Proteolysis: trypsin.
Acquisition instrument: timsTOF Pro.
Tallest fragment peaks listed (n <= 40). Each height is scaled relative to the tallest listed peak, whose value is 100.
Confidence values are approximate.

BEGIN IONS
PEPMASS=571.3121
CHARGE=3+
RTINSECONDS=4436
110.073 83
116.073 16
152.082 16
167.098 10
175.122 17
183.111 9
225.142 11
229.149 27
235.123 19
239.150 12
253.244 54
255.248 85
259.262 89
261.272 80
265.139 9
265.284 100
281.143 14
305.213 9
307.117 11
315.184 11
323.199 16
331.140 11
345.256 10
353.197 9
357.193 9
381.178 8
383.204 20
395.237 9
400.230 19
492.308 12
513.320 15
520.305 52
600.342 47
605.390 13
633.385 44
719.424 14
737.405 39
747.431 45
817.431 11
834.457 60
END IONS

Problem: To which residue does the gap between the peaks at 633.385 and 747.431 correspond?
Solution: Difference 114.046, in line with asparagine (N) (residue mass 114.043).

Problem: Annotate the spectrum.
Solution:
400.230 → y3
600.342 → y5
737.405 → y6
834.457 → y7
520.305 → b2
633.385 → b3
747.431 → b4
383.204 → y3-NH3
817.431 → y7-NH3
492.308 → a2
605.390 → a3
110.073 → immonium H
305.213 → intact tag

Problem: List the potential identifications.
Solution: {"[TMTpro]-TNLNMPHSLPQR": "99%"}

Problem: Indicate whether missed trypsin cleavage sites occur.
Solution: No missed cleavages.

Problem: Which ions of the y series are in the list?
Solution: y3, y5, y6 and y7.